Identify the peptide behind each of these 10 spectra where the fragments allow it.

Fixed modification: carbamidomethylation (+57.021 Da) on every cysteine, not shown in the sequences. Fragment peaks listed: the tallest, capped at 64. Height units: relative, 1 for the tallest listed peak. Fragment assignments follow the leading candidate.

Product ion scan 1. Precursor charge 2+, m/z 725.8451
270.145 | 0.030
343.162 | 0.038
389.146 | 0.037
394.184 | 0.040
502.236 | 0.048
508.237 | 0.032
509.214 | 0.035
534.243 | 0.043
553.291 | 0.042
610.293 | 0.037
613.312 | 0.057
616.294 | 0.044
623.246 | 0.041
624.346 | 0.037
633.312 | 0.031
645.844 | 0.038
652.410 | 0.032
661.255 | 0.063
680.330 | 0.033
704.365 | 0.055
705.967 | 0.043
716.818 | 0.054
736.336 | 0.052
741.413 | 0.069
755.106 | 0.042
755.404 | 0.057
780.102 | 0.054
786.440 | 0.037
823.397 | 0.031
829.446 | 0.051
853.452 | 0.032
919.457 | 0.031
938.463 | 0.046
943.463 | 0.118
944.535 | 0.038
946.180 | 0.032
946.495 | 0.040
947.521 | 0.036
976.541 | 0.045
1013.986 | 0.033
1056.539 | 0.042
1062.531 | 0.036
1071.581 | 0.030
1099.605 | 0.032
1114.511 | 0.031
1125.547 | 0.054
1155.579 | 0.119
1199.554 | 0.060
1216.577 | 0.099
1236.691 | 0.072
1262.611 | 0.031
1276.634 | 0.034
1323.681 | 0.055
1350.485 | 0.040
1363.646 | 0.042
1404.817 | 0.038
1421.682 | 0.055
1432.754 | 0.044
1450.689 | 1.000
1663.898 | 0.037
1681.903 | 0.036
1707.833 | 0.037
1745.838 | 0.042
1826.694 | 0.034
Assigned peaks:
  943.463 y8
  1056.539 y9 +L
  1216.577 y10 +C
  1363.646 y11 +F
  623.246 b5
  736.336 b6 +I
  1199.554 y10-NH3
Match: SFCLDIHNMSVK
Confidence: very likely
Could also be: none close
Mods: only the fixed ones
Formula: C62H99N17O19S2
Monoisotopic mass: 1449.6745 Da
From protein: 26S proteasome non-ATPase regulatory subunit 3 (Psmd3, P14685)
Measured neutral mass: 1449.676 Da
Cleavage: one end was not made by the enzyme
Residues whose order the peaks leave open: H7-K12

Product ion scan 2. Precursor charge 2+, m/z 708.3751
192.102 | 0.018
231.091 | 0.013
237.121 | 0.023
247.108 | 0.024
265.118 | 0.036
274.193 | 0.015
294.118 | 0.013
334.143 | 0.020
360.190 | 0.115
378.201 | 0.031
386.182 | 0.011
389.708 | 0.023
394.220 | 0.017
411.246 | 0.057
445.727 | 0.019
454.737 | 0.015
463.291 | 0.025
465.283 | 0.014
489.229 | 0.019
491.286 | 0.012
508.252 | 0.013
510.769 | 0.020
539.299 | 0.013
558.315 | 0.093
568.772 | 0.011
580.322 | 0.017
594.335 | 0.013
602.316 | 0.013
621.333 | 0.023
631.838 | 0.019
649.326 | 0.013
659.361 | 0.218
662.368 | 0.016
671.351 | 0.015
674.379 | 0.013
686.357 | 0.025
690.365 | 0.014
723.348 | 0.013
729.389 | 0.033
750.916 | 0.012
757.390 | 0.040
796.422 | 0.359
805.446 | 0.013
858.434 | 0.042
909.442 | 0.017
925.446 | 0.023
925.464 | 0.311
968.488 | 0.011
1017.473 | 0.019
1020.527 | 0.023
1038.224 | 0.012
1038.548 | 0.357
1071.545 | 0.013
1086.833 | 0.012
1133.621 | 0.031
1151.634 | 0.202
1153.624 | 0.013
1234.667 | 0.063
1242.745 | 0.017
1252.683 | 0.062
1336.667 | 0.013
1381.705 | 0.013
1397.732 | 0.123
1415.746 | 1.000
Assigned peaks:
  411.246 y3 +HVR
  558.315 y4 +F
  659.361 y5 +T
  796.422 y6 +H
  925.464 y7 +E
  1038.548 y8 +L
  1151.634 y9 +I
  1252.683 y10 +T
  265.118 b2 +YT
  378.201 b3 +I
  491.286 b4 +L
  757.390 b6 +EH
  858.434 b7 +T
  394.220 y3-NH3
  389.708 y6-H2O²⁺
  510.769 y8-H2O²⁺
  1133.621 y9-H2O
  1234.667 y10-H2O
  247.108 b2-H2O
  360.190 b3-H2O
  602.316 b5-H2O
  237.121 a2
  463.291 a4
  729.389 a6
  1415.746 p
  386.182 internal HTF
Match: YTILEHTFHVR
Confidence: near certain
Could also be: none close
Mods: none
Formula: C66H98N18O17
Monoisotopic mass: 1414.7357 Da
From protein: Glycine--tRNA ligase (Gars1, Q9CZD3)
Measured neutral mass: 1414.736 Da
Cleavage: one end was not made by the enzyme
Residues whose order the peaks leave open: H9-R11

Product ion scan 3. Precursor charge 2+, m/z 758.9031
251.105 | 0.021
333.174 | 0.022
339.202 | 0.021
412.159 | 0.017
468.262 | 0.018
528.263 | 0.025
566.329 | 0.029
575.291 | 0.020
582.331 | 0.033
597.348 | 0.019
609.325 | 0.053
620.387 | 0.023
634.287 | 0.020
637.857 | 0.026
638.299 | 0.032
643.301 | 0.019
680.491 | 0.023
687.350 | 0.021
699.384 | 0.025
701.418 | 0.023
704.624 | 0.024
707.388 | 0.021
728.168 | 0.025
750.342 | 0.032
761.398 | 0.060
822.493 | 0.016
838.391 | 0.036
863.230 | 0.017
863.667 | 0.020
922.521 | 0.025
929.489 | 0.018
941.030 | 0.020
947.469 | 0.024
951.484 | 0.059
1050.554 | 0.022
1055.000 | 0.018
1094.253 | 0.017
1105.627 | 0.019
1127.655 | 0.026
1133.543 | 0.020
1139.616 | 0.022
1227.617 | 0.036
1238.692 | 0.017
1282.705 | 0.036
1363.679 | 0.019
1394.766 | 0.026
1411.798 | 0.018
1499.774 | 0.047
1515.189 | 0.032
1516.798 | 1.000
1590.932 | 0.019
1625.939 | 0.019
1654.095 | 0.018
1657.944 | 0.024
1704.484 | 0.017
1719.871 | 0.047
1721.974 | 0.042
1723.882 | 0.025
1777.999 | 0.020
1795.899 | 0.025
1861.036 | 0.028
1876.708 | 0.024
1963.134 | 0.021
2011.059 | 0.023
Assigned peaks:
  333.174 y3 +ADK
  609.325 y5 +YL
  838.391 y7 +ND
  951.484 y8 +L
  1050.554 y9 +V
  339.202 b4
  566.329 b6 +QV
  1516.798 p
Match: PAGLQVLNDYLADK
Confidence: very likely
Could also be: none close
Mods: none
Formula: C68H109N17O22
Monoisotopic mass: 1515.7933 Da
Measured neutral mass: 1515.792 Da
Cleavage: one end was not made by the enzyme
Residues whose order the peaks leave open: P1-L4, N8-D9, Y10-L11, A12-K14

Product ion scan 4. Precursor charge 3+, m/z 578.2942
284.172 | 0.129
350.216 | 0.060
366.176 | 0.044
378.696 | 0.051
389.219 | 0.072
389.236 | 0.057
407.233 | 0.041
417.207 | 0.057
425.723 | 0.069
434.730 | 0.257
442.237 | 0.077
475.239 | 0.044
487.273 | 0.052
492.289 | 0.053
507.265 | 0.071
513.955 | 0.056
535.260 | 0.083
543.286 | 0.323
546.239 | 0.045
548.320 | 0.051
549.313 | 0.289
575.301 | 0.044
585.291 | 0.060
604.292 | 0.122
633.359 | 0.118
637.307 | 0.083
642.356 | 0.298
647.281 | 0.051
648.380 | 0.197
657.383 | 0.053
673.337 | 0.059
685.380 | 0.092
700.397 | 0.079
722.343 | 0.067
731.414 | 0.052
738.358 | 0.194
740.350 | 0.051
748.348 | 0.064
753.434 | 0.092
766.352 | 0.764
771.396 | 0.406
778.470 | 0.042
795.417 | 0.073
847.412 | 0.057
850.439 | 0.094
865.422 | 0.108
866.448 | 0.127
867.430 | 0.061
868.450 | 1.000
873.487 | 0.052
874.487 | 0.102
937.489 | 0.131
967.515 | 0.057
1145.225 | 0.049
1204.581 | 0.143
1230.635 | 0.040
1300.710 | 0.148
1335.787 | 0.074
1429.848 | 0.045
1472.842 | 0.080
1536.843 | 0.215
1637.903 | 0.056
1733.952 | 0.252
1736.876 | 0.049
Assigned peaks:
  284.172 y2 +HK
  442.237 y4 +GT
  543.286 y5 +T
  642.356 y6 +V
  771.396 y7 +E
  868.450 y8 +P
  434.730 y8²⁺
  967.515 y9 +V
  417.207 b4
  766.352 b6 +WY
  865.422 b7 +V
  850.439 y8-H2O
  425.723 y8-H2O²⁺
  748.348 b6-H2O
  847.412 b7-H2O
  389.219 a4
  738.358 a6
Match: T(-18.01)FSVWYVPEVTGTHK
Confidence: toss-up
Could also be: TFS(-18.01)VWYVPEVTGTHK (long shot)
From protein: Filamin-A (Flna, Q8BTM8)
Measured neutral mass: 1731.861 Da

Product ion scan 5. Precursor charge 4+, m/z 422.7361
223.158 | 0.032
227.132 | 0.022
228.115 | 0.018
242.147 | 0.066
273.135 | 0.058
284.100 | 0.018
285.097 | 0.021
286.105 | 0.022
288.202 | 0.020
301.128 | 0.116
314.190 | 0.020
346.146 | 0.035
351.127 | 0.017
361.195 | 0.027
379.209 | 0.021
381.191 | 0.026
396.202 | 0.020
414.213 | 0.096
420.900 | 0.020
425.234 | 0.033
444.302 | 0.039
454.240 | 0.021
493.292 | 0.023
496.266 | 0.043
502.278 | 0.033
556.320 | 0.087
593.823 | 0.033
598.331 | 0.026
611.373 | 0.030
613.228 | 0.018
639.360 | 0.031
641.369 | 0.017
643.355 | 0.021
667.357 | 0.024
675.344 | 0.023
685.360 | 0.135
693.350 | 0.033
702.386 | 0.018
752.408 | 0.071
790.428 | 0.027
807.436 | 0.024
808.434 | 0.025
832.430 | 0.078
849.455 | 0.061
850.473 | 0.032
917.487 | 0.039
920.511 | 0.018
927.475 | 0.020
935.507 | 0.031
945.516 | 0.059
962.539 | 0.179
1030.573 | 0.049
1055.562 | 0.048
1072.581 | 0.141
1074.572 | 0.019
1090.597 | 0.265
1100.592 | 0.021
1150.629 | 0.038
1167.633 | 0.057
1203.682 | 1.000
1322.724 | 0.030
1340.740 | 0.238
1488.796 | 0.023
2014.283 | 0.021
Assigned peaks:
  444.302 y3 +LRR
  702.386 y5 +EE
  849.455 y6 +F
  425.234 y6²⁺
  962.539 y7 +L
  1090.597 y8 +Q
  1203.682 y9 +L
  1340.740 y10 +H
  752.408 y11²⁺ +Y
  598.331 b5
  314.190 y2-NH3
  556.320 y4-NH3
  685.360 y5-NH3
  832.430 y6-NH3
  945.516 y7-NH3
  1072.581 y8-H2O
  1322.724 y10-H2O
  242.147 internal LQ
  273.135 internal YH-CO
  301.128 internal YH
  379.209 internal HLQ
  414.213 internal IYH
Match: AIYHLQLFEELRR
Confidence: near certain
Could also be: none close
Mods: none
Formula: C78H122N22O20
Monoisotopic mass: 1686.9206 Da
From protein: Pyruvate kinase PKM (Pkm, P52480)
Measured neutral mass: 1686.915 Da
Cleavage: one end was not made by the enzyme
Residues whose order the peaks leave open: A1-I2, L11-R13

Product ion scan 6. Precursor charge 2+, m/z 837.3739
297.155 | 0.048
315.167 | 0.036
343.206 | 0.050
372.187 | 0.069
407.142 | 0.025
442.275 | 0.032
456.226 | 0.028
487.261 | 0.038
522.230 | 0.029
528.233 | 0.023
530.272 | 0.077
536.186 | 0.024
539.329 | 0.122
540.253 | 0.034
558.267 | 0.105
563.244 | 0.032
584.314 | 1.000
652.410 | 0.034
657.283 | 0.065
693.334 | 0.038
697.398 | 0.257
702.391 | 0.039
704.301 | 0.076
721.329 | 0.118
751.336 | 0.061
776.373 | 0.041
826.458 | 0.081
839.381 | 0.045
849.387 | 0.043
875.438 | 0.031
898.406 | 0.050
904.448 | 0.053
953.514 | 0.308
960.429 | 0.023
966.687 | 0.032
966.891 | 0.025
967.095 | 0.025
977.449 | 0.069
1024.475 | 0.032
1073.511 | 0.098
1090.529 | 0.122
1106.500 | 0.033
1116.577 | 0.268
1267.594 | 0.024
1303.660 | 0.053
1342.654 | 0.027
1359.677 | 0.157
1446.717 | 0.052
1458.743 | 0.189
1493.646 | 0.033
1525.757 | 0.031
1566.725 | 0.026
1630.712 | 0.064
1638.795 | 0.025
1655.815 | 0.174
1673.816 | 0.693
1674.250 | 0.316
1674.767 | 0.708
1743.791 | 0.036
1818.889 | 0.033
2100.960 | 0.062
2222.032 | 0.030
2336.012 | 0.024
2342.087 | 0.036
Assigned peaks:
  442.275 y4
  539.329 y5 +P
  702.391 y6 +Y
  904.448 y8 +SD
  1267.594 y11 +ESF
  407.142 b3 +M(+15.99)CV
  536.186 b4 +E
Match: M(+15.99)CVESFSDYPPLGR
Confidence: likely
Could also be: none close
Measured neutral mass: 1672.733 Da

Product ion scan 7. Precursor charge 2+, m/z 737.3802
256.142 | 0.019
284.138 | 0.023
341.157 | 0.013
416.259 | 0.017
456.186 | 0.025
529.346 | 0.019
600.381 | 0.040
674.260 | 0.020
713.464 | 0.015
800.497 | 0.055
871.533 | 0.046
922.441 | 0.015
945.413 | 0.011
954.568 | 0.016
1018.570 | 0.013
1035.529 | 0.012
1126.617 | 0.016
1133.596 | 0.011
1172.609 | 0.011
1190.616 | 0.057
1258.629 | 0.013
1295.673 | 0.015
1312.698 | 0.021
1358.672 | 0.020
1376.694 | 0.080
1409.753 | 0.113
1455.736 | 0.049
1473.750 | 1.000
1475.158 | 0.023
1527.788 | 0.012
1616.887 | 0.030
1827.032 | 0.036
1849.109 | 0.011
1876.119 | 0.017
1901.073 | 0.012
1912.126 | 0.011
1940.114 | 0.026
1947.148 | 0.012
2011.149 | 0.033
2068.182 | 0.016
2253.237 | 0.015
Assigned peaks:
  416.259 y3 +LQR
  529.346 y4 +L
  600.381 y5 +A
  713.464 y6 +L
  800.497 y7 +S
  871.533 y8 +A
  1018.570 y9 +M(+15.99)
  1133.596 y10 +D
  1190.616 y11 +G
  1376.694 y12 +W
  284.138 b2 +PW
  341.157 b3 +G
  456.186 b4 +D
  674.260 b6 +M(+15.99)A
  945.413 b9 +SLA
  954.568 y9-CH4SO
  1126.617 y11-CH4SO
  1172.609 y11-H2O
  1312.698 y12-CH4SO
  256.142 a2
  1473.750 p
Match: PWGDM(+15.99)ASLALLQR
Confidence: near certain
Could also be: none close
Mods: oxidation on M5
Formula: C65H104N18O19S
Monoisotopic mass: 1472.7446 Da
From protein: Vacuolar protein sorting-associated protein 29 (Vps29, Q9QZ88)
Measured neutral mass: 1472.746 Da
Cleavage: one end was not made by the enzyme
Residues whose order the peaks leave open: L11-R13

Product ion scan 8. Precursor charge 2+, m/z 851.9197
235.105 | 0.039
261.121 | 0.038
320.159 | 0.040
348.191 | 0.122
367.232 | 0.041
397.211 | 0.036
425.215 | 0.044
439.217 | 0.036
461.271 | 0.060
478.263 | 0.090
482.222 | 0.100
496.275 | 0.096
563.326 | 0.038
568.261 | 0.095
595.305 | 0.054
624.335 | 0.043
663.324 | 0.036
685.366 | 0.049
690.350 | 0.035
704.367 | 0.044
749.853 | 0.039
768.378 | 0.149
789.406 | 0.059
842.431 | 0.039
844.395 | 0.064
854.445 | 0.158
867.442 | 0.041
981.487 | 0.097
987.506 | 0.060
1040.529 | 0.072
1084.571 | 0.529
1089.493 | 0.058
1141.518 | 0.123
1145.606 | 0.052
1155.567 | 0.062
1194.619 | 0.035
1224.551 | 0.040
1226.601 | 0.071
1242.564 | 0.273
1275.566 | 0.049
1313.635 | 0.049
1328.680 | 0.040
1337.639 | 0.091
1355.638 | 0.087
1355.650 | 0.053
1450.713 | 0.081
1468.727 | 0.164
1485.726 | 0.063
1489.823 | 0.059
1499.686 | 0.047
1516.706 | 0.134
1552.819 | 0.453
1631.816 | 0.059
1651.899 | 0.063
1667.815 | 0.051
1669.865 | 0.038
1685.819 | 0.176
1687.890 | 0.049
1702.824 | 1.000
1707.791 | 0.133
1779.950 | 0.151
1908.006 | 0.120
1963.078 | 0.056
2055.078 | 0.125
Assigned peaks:
  439.217 y3 +YEK
  568.261 y4 +E
  768.378 y6 +SL
  867.442 y7 +V
  981.487 y8 +N
  1141.518 y9 +C
  1242.564 y10 +T
  1355.650 y11 +L
  1468.727 y12 +I
  235.105 b2 +AY
  348.191 b3 +I
  461.271 b4 +L
  425.215 y7-H2O²⁺
  1224.551 y10-H2O
  1337.639 y11-H2O
  1450.713 y12-H2O
  1702.824 p
Match: AYILTCNVSLEYEK
Confidence: near certain
Could also be: none close
Mods: only the fixed ones
Formula: C76H119N17O25S
Monoisotopic mass: 1701.8284 Da
Measured neutral mass: 1701.825 Da
Cleavage: one end was not made by the enzyme
Residues whose order the peaks leave open: A1-Y2, S9-L10, Y12-K14

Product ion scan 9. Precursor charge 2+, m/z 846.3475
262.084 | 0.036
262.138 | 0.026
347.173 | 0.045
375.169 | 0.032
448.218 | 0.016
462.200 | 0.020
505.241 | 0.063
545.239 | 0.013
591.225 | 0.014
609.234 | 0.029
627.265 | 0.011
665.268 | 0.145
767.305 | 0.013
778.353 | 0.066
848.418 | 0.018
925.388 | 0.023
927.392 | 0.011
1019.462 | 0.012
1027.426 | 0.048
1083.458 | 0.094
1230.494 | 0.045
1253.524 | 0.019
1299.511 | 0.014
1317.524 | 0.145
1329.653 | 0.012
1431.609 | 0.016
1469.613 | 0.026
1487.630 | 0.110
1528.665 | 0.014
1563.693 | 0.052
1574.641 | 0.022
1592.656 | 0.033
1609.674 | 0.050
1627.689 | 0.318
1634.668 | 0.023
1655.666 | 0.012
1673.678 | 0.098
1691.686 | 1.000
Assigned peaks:
  262.138 y2 +DK
  448.218 y3 +W
  505.241 y4 +G
  665.268 y5 +C
  778.353 y6 +I
  1230.494 y10
  1317.524 y11 +S
  1487.630 y13 +GL
  1634.668 y14 +M(+15.99)
  262.084 b3 +GM(+15.99)G
  375.169 b4 +L
  462.200 b5 +S
  1027.426 b10
  1299.511 y11-H2O
  1469.613 y13-H2O
  347.173 a4
  1691.686 p
Match: GM(+15.99)GLSM(+31.99)GTMICGWDK
Confidence: toss-up
Could also be: GM(+15.99)GLSMGTM(+31.99)ICGWDK (long shot)
From protein: Proteasome subunit beta type-5 (Psmb5, O55234)
Measured neutral mass: 1690.680 Da

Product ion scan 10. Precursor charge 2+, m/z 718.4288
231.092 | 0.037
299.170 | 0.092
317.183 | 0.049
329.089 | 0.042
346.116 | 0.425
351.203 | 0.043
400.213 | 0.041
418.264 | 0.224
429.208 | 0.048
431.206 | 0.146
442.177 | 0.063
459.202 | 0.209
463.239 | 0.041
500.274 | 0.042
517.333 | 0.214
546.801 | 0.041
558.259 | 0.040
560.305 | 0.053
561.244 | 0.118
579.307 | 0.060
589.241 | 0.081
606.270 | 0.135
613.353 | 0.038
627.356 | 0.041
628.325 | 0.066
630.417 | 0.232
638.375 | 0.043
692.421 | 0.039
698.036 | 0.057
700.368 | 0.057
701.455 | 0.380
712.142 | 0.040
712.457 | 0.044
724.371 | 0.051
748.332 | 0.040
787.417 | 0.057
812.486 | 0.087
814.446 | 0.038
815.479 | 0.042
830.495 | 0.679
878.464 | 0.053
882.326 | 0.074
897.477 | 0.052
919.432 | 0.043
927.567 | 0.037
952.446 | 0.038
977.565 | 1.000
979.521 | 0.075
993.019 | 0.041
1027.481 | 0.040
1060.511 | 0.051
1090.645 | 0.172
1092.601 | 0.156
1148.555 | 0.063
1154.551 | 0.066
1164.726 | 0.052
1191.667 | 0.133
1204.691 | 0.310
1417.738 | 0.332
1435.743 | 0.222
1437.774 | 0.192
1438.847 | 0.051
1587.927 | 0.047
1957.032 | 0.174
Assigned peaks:
  500.274 b5
  724.371 b7 +SH
  979.521 b10 +LAA
  1092.601 b11 +I
  546.801 b11²⁺
  1191.667 b12 +V
Match: LTGDLSHLAAIVIL
Confidence: toss-up
Could also be: none close
Measured neutral mass: 1434.843 Da

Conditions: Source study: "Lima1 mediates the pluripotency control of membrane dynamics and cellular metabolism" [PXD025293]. Species: Mus musculus. Proximity-biotinylated lysates (1 mg) digested with LysC/trypsin; biotinylated peptides enriched with anti-biotin antibody beads; C18 Stage tips; nanoElute C18 90 min gradient; timsTOF Pro positive mode PASEF. Peptides were generated by digestion with trypsin. Instrument: timsTOF Pro. Fragment m/z values are singly charged equivalents where a charge could be assigned, and as recorded otherwise.